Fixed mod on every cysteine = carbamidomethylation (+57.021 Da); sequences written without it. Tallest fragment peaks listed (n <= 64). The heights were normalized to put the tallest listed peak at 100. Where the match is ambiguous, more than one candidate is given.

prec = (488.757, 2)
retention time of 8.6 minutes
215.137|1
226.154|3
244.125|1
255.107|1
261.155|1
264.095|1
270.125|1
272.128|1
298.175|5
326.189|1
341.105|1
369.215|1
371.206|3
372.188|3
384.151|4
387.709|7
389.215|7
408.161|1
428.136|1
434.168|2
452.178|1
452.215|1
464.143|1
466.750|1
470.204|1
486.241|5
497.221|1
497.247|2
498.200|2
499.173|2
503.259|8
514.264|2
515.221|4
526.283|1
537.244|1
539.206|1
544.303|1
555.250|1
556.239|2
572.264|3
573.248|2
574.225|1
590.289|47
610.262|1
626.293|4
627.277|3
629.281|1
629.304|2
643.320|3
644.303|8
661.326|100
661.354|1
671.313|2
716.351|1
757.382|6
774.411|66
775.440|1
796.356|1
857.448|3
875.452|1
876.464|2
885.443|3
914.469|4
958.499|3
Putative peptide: TTIASNQNK
Confidence in the match: 99%
Formula: C39H69N13O16
Intensity explained: 76%
From protein: DUF4139 domain-containing protein (CCNA_01090, A0A0H3C8L8)
Protein positions: 270-278
Order not fixed by the main ion series: N8-K9
Interpreted peaks: 661.326 -> y_6; 774.411 -> y_7; 590.289 -> y_5; 644.303 -> y_6-17; 503.259 -> y_4; 389.215 -> y_3; 387.709 -> y_7^2; 757.382 -> y_7-17; 298.175 -> b_3-18; 372.188 -> y_3-17; 371.206 -> y_3-18; 857.448 -> y_8-18; 643.320 -> y_6-18; 215.137 -> internal TI; 716.351 -> b_7; 261.155 -> y_2; 875.452 -> y_8; 369.215 -> b_4-18; 244.125 -> y_2-17

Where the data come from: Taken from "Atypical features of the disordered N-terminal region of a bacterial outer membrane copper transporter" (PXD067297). Sample origin: Caulobacter vibrioides NA1000. Experimental condition: strain: NA1000; medium: PYE. The protein sample was treated with trypsin for digestion. Instrument used: timsTOF Pro.